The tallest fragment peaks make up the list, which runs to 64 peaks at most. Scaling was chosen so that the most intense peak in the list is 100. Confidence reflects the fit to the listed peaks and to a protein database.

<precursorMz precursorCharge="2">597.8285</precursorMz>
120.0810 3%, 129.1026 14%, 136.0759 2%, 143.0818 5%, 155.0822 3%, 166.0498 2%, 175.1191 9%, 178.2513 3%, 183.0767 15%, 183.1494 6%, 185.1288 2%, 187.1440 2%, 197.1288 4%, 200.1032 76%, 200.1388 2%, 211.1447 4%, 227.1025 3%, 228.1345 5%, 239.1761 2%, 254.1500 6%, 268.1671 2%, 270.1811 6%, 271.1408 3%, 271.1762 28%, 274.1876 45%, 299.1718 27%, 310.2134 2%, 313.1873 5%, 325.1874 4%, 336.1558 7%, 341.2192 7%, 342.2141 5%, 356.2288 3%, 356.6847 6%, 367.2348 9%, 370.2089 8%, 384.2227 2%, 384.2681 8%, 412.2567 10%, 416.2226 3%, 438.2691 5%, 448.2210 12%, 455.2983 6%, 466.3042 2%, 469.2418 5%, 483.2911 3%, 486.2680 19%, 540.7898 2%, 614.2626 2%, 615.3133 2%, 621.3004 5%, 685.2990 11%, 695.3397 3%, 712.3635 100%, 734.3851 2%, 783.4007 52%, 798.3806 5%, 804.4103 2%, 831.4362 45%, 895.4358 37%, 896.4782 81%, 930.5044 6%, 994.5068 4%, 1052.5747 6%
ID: AAGVLAPEPDVR - confident
Modifications: none
Formula: C52H87N15O17
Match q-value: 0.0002
Observed mass: 1193.642 Da
Termini: one end was not made by the enzyme
Order taken from the database: P9-D10
Explained peaks: 143.0818 (b2+); 175.1191 (y1+); 185.1288 (internal LA); 200.1032 (b3+); 227.1025 (internal PE); 228.1345 (internal AGV); 270.1811 (internal GVL); 271.1762 (a4+); 274.1876 (y2+); 299.1718 (b4+); 341.2192 (internal AGVL); 356.6847 (y6++); 412.2567 (b5+); 455.2983 (a6+); 469.2418 (y4-NH3+); 483.2911 (b6+); 486.2680 (y4+); 615.3133 (y5+); 695.3397 (y6-NH3+); 712.3635 (y6+); 783.4007 (y7+); 896.4782 (y8+); 1052.5747 (y10+)

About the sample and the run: In terms of species, the sample is from Moorella thermoacetica ATCC 39073. Conditions of this sample: strain: ATCC 39073. The digest was prepared with trypsin. Spectra from Orbitrap Fusion Lumos, fragmentation method HCD.